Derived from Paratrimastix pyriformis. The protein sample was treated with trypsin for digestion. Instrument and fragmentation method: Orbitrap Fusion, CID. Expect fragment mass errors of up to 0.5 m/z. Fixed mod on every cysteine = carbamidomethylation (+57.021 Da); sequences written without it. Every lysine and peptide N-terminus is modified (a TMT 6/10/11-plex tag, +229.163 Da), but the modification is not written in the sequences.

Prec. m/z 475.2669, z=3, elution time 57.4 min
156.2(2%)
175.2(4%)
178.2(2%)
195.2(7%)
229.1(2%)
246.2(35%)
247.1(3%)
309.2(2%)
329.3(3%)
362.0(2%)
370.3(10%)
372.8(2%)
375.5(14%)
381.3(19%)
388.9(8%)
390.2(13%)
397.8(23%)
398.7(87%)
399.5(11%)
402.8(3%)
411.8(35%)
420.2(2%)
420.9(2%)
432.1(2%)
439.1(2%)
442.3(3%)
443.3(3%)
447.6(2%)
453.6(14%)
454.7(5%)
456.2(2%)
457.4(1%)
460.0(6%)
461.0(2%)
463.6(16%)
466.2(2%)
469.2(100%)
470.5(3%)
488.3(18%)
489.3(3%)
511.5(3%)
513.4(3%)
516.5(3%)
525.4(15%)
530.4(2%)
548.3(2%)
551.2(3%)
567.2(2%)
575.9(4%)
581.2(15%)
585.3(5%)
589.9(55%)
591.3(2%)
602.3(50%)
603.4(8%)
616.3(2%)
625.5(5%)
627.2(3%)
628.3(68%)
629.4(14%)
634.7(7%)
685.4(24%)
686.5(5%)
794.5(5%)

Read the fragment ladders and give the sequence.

The precursor's neutral mass is 1422.779 Da, given m/z 475.2669 and charge 3+.

Reading the y ions from the C-terminus, with water plus a proton (19.018) as the start:
y1 175.2: +156.2 = R
y2 246.2: +71.0 = A
y4 488.3: +242.1 = tentatively E + L/I, or N + Q, order unknown
y5 602.3: +114.0 = N
Subtracting the last y ion from MH+: 821.5 = unidentified residues

The b series goes from the N-terminus, and its starting value is a proton (1.007):
b1 329.3: +328.3 = V with the terminal +229.16
b2 442.3: +113.0 = L/I
b3 513.4: +71.1 = A
b4 628.3: +114.9 = D
b5 685.4: +57.1 = G

From b 685.4, y 602.3 and the neutral mass: 137.1 = H

Together the steps give VLADGHN<gap 242.1>AR, with each open stretch written as its mass. Mass does not tell L from I, so L stands for either.

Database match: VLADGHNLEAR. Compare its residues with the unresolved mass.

- LE: calculated 242.127, observed 242.1
Total: 1422.778 Da calculated, 1422.779 Da from the precursor.

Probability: 0.99
Peak annotations:
ion	m/z
y1	175.2
y2-17	229.1
y2	246.2
b1	329.3
y6^2+	370.3
y7^2+	398.7
b6^2+	411.8
b2	442.3
y8^2+	456.2
y4	488.3
y4 M+1	489.3
b3	513.4
b8^2+	525.4
b9-18^2+ or b9-17^2+	581.2
y5-17	585.3
b9^2+	589.9
y5	602.3
y5 M+1	603.4
b10^2+	625.5
b4	628.3
b4 M+1	629.4
b5	685.4
b5 M+1	686.5